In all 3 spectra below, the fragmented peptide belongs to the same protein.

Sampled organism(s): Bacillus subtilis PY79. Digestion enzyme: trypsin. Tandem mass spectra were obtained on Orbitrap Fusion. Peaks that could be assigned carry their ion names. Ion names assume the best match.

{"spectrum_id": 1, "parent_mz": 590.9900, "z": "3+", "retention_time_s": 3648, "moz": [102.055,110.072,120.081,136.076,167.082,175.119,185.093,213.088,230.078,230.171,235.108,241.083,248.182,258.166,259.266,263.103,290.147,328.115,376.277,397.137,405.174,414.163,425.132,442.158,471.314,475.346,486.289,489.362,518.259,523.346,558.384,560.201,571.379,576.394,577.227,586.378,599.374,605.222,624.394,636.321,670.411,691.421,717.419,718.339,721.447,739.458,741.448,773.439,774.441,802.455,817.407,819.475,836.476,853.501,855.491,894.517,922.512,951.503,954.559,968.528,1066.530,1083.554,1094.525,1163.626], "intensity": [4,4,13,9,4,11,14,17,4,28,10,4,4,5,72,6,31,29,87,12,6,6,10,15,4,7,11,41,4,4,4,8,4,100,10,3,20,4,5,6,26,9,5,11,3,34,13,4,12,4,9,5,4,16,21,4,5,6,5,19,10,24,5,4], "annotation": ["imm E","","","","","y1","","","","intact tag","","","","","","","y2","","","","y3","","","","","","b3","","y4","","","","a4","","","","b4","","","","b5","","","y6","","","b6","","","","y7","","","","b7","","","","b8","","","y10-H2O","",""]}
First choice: (tmt)-QAGIAANVVAEIN(deam)DR
Confidence: near certain, 99%
Lower-ranked matches: none in contention

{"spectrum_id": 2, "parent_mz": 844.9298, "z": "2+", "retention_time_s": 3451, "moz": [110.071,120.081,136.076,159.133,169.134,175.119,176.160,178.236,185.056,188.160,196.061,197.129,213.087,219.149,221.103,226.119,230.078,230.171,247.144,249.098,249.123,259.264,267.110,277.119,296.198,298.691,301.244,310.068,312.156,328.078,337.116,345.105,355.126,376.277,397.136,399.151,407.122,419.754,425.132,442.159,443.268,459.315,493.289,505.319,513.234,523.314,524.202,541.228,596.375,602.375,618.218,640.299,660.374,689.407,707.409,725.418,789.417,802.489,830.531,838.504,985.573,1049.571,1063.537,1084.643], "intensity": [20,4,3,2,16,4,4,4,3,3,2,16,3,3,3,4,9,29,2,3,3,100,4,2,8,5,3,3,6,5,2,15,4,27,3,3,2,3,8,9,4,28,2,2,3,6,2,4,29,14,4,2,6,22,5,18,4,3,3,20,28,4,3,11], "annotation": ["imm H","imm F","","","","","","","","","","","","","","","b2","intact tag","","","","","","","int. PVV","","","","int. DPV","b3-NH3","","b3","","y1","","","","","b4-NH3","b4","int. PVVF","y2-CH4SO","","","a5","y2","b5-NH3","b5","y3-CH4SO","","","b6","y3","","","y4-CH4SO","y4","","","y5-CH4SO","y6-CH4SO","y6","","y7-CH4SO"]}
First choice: DNDPVVFLEHM(ox)K(tmt)
Confidence: near certain, 99%
Lower-ranked matches: none in contention

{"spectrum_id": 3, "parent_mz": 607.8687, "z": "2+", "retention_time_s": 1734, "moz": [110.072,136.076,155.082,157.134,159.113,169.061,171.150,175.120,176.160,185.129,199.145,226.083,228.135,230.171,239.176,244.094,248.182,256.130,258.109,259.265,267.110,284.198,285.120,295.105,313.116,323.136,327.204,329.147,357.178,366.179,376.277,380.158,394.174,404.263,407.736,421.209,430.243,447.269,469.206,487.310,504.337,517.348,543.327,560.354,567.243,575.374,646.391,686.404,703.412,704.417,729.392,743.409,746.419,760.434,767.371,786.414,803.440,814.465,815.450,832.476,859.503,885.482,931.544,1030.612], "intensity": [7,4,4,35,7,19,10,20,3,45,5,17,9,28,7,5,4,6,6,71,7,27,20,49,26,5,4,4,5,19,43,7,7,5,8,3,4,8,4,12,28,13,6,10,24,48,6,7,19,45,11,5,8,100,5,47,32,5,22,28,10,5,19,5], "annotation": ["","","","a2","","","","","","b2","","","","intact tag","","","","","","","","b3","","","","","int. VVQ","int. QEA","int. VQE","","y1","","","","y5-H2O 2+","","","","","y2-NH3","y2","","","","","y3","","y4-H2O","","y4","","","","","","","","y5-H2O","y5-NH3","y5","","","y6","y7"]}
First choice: AIVVQEAQK(tmt)
Confidence: near certain, 99%
Lower-ranked matches: none in contention

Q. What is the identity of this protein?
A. Pyruvate dehydrogenase E1 component subunit beta (pdhB, P21882).

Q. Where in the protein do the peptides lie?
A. DNDPVVFLEHMK (164-175), AIVVQEAQK (257-265), QAGIAANVVAEINDR (266-280).

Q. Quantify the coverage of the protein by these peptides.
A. 36 of 325 residues, which is 11%.